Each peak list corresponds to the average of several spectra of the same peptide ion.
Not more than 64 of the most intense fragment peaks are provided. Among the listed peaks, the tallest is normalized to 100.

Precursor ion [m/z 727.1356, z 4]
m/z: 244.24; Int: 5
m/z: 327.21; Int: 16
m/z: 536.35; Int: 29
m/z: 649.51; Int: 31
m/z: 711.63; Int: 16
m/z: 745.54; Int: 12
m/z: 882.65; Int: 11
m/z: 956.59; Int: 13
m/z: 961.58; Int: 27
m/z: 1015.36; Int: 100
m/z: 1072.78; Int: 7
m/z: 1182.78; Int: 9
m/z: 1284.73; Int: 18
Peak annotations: y8 (961.58); y11 (1284.73); y12^2 (711.63); y19^2 (1015.36); b5-H2O (536.35); b9-H2O (956.59); b19^3 or b6-H2O (649.51)
Call: DLPDLLPLPAGGLVLHHADLPEGFQDR
Certainty: low

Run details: Sample: Zea mays. Note that fragmentation was by HCD. Low-resolution MS/MS; allow 0.5 m/z on fragment masses.